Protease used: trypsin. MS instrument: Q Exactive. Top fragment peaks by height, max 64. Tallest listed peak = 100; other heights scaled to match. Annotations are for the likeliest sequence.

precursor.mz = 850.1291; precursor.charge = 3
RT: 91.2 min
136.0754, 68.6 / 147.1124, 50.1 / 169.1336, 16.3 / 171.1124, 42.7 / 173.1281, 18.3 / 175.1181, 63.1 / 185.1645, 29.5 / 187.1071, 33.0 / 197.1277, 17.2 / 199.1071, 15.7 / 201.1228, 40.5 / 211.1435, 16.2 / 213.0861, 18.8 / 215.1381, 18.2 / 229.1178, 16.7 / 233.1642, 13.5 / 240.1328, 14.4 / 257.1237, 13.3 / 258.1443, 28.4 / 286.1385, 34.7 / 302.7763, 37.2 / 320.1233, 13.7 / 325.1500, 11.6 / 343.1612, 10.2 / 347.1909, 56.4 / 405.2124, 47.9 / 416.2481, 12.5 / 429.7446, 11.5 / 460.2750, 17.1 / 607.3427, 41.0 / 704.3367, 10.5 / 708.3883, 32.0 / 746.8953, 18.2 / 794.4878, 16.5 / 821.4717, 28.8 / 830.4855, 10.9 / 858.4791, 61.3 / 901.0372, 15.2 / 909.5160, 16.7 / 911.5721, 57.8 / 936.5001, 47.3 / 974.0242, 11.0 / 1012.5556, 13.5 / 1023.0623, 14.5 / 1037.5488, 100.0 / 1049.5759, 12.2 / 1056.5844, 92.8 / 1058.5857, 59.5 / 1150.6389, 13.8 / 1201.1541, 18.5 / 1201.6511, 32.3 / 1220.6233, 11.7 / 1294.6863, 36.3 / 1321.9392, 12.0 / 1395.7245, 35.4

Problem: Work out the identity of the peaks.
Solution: 147.1124 y(1); 347.1909 y(3); 460.2750 y(4); 607.3427 y(5); 708.3883 y(6); 821.4717 y(7); 936.5001 y(8); 1037.5488 y(9); 1150.6389 y(10); 1294.6863 y(12); 1395.7245 y(13); 746.8953 y(14)++; 1023.0623 y(19)++; 1058.5857 y(20)++; 1201.1541 y(23)++; 320.1233 b(3); 858.4791 b(8); 429.7446 b(8)++; 1056.5844 b(10); 258.1443 y(2)-H2O; 1049.5759 y(20)-H2O++; 830.4855 a(8); 169.1336 VP-CO internal; 171.1124 GL internal; 173.1281 SL-CO internal; 197.1277 VP internal; 199.1071 PT internal; 201.1228 SL internal; 215.1381 LT internal; 229.1178 DL internal; 286.1385 DGL internal; 343.1612 PTGS internal; 1201.6511 y(23)++ isotope

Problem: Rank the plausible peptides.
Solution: FDGLAVRVPTPTGSLTDLTFIAEK
How sure: confident, 99%